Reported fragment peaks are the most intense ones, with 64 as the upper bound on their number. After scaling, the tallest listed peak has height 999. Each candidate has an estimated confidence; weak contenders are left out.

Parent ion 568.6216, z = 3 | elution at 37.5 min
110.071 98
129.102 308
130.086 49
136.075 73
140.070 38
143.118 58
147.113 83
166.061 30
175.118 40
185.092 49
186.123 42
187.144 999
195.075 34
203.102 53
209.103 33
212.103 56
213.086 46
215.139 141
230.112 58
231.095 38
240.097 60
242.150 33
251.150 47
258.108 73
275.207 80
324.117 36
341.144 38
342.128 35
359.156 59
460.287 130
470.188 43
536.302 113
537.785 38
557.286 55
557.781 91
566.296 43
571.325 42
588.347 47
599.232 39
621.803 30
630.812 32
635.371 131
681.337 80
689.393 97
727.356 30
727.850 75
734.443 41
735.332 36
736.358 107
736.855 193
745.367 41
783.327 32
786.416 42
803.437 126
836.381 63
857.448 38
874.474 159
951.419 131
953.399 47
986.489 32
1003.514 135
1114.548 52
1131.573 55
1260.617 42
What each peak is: 147.113: y1 +K | 275.207: y2 +K | 460.287: y4 +GQ | 588.347: y5 +Q | 689.393: y6 +T | 803.437: y7 +N | 874.474: y8 +A | 1003.514: y9 +E | 1131.573: y10 +Q | 566.296: y10++ | 1260.617: y11 +E | 630.812: y11++ | 681.337: y12++ +T | 745.367: y13++ +Q | 215.139: b2 +TL | 129.102: y1-H2O | 130.086: y1-NH3 | 571.325: y5-NH3 | 786.416: y7-NH3 | 857.448: y8-NH3 | 986.489: y9-NH3 | 1114.548: y10-NH3 | 557.286: y10-H2O++ | 557.781: y10-NH3++ | 621.803: y11-H2O++ | 736.358: y13-H2O++ | 736.855: y13-NH3++ | 187.144: a2 | 212.103: int(QT-H2O) | 230.112: int(QT) | 240.097: int(EQ-H2O) | 242.150: int(LQ) | 258.108: int(EQ) | 341.144: int(QTE-H2O) | 359.156: int(QTE)
Peptide: TLQTEQEANTQGQKK
Probability correct: 0.99
PTMs: none
Elemental formula: C69H118N22O28
Calculated monoisotopic mass: 1702.8486 Da
Precursor mass error: -3.3 ppm
Cleavages seen: 12 of 14
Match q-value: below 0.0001
Precursor neutral mass: 1702.843 Da
Residues whose order the peaks leave open: T1-L2, G12-Q13

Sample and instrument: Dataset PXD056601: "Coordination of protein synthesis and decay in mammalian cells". Sample: Mus musculus. Proteolytic enzyme: trypsin. Note that the data were acquired on Orbitrap Exploris 480 with HCD fragmentation.